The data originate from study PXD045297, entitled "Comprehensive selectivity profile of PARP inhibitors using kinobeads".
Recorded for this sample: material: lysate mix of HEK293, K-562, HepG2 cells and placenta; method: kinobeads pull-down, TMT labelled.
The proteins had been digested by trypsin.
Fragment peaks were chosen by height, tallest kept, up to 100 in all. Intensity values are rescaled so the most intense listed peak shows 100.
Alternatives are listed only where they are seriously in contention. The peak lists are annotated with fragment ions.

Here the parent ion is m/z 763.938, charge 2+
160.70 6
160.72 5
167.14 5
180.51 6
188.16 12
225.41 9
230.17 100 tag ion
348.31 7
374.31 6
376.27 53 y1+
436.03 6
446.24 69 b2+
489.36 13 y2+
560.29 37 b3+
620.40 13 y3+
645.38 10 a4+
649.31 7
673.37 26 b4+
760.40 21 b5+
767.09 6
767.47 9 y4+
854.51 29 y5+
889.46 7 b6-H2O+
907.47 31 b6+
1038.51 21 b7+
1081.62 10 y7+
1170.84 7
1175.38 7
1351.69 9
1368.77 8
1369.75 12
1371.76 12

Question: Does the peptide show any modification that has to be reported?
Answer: Yes, record a TMT 6/10/11-plex tag on the N-terminus and a TMT 6/10/11-plex tag on K9.

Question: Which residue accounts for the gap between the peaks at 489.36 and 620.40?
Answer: With a residue mass of 131.04, methionine (M) matches the gap of 131.04.

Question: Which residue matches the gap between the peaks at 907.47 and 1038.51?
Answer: The gap equals 131.04 and corresponds to methionine (M), which has a residue mass of 131.04.

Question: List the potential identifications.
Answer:
#1 (tmt)-TDNISFMLK(tmt) | very high, 99%

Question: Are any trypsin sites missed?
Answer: There are none.

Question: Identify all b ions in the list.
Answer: b2, b3, b4, b5, b6 and b7.

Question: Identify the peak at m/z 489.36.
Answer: The signal at m/z 489.36 is annotated y2+: the last 2 residues (LK), charge 1+.

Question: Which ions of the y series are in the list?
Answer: y1, y2, y3, y4, y5 and y7.